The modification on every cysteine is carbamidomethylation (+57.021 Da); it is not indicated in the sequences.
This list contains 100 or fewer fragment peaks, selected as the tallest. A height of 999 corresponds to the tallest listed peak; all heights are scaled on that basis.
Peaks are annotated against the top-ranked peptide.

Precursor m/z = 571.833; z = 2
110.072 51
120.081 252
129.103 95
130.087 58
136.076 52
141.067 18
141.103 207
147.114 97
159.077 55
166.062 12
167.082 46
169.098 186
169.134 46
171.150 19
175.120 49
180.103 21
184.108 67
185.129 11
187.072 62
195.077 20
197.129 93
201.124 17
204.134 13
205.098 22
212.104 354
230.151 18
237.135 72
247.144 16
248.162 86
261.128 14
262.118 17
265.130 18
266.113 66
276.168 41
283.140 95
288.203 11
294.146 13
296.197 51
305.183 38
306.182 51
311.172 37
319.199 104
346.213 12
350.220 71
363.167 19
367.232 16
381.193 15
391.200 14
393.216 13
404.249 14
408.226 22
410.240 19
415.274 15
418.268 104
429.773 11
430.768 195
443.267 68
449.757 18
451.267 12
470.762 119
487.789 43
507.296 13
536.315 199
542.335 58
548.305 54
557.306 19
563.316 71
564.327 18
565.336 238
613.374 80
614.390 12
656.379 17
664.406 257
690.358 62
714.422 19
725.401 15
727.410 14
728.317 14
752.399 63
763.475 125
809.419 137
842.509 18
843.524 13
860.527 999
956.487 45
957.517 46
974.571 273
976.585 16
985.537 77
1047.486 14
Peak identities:
| m/z | ion |
|---|---|
| 147.11 | y1 |
| 248.16 | y2 |
| 319.20 | y3 |
| 418.27 | y4 |
| 565.34 | y5 |
| 664.41 | y6 |
| 763.48 | y7 |
| 860.53 | y8 |
| 430.77 | y8++ |
| 974.57 | y9 |
| 487.79 | y9++ |
| 536.32 | y10++ |
| 169.10 | b2 |
| 283.14 | b3 |
| 725.40 | b7 |
| 129.10 | y1-H2O |
| 130.09 | y1-NH3 |
| 230.15 | y2-H2O |
| 548.31 | y5-NH3 |
| 265.13 | b3-H2O |
| 266.11 | b3-NH3 |
| 363.17 | b4-NH3 |
| 141.10 | a2 |
| 563.32 | p-NH3++ |
| 169.13 | internal PV-CO |
| 184.11 | internal PN-CO |
| 197.13 | internal PV |
| 212.10 | internal PN |
| 247.14 | internal VF |
| 296.20 | internal PVV |
| 311.17 | internal NPV |
| 346.21 | internal VVF |
| 408.23 | internal PNPV |
| 410.24 | internal NPVV |
| 443.27 | internal PVVF |
| 507.30 | internal PNPVV |
| 542.34 | internal PVVFV |
| 613.37 | internal PVVFVA |
| 120.08 | imm. F |
Shortlist:
  APNPVVFVATK, 0.99
Mods: none
Explained intensity: 75%
Protein's organism: Homo sapiens
Neutral mass: 1141.651 Da
Order taken from the database: none

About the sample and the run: Sample from Homo sapiens. Fragmentation mode: HCD.